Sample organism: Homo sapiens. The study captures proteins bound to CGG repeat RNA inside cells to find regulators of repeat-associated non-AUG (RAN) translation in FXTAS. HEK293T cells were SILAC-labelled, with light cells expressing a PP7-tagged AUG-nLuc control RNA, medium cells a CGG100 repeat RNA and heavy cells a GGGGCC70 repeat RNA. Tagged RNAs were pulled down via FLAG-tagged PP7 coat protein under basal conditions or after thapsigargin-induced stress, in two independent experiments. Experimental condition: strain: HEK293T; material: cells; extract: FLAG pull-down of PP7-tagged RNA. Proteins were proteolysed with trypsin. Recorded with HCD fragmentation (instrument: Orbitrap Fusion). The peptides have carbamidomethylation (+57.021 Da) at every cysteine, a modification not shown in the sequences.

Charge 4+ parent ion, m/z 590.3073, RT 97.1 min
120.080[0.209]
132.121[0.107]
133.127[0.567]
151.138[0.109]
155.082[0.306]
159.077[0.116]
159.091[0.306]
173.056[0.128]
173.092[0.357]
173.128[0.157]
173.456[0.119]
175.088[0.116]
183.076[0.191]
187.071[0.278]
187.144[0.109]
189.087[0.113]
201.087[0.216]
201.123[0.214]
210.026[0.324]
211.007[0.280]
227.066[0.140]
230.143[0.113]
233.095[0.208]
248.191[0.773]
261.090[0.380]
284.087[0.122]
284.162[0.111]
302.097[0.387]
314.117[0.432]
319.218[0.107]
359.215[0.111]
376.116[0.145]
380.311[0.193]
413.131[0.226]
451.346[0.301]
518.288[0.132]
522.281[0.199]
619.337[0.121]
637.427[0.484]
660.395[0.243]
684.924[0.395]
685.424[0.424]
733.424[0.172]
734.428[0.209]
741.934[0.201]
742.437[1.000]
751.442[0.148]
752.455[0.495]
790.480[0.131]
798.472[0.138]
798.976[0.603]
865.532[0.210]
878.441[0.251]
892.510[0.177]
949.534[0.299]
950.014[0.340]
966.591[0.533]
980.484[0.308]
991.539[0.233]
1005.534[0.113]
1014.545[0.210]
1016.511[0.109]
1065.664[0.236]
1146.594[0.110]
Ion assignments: 151.138 -> y1, 248.191 -> y2, 380.311 -> y3, 451.346 -> y4, 637.427 -> y5, 319.218 -> y5++, 752.455 -> y6, 865.532 -> y7, 966.591 -> y8, 1065.664 -> y9, 684.924 -> y12++, 742.437 -> y13++, 798.976 -> y14++, 949.534 -> y17++, 201.087 -> b2, 133.127 -> y1-H2O, 733.424 -> y13-H2O++, 1005.534 -> y18-NH3++, 183.076 -> b2-H2O, 314.117 -> b3-H2O, 173.092 -> a2, 159.077 -> internal GE-CO, 173.056 -> internal DG, 173.128 -> internal VT-CO, 187.071 -> internal GE, 201.123 -> internal VT, 233.095 -> internal ME-CO, 261.090 -> internal ME, 284.087 -> internal EDG-H2O, 302.097 -> internal EDG, 376.116 -> internal MED, 159.091 -> imm(W), 685.424 -> y12++ 13C
Peptide call: EAMEDGEIDGNK[+4.0251]VTLDWAK[+4.0251]PK[+4.0251]
Estimated confidence: secure
Competing matches: n/a
Mods: a SILAC label on K12, a SILAC label on K19 and a SILAC label on K21; Elemental formula: C101H148[2H]12N26O36S; Theoretical neutral mass: 2357.1962 Da; Error: +1.6 ppm; Cleavages seen: 14 of 20; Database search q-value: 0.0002; Organism: Homo sapiens